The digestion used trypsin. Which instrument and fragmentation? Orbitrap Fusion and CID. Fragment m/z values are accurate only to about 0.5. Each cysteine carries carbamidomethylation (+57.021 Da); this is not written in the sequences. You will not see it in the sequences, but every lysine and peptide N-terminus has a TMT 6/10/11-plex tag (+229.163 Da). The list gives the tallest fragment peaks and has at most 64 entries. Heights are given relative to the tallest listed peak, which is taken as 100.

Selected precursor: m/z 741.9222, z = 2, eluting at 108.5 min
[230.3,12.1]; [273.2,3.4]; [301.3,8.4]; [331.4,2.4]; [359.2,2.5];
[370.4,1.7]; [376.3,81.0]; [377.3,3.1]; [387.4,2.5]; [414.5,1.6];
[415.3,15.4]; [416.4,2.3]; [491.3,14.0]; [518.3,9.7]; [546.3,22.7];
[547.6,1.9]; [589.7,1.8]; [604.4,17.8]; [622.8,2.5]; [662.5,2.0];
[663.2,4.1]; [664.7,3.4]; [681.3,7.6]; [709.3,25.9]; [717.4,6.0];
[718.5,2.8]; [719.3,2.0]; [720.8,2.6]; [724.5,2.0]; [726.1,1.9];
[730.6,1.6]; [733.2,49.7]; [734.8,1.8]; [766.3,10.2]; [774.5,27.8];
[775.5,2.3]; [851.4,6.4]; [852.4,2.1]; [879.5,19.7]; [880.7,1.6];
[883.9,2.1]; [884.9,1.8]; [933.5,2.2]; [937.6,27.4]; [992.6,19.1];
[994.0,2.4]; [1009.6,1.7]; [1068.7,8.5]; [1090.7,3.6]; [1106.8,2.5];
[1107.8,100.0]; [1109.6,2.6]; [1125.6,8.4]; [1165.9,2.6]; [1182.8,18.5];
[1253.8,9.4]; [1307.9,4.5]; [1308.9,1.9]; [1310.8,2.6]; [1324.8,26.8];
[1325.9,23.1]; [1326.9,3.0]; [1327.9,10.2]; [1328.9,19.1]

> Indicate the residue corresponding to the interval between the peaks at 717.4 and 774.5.
The interval measures 57.1 and matches glycine (G), residue mass 57.0.

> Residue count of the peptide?
Peptide length = 9 residues.

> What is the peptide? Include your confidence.
1. ANMYGLLDK [almost certain]

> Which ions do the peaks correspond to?
a1 273.2, b1 301.3, y1 376.3, y1 isotope 377.3, a2 387.4, b2 415.3, b2 isotope 416.4, y2 491.3, a3 518.3, b3 546.3, y3 604.4, a4 681.3, b4 709.3, y4 717.4, y4 isotope 718.5, prec-H2O++ 733.2, b5 766.3, y5 774.5, y5 isotope 775.5, b6 879.5, y6 937.6, b7 992.6, y7 1068.7, b8-NH3 1090.7, b8 1107.8, y8 1182.8

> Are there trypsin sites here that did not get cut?
Zero missed sites.

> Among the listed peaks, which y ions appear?
y1, y2, y3, y4, y5, y6, y7 and y8.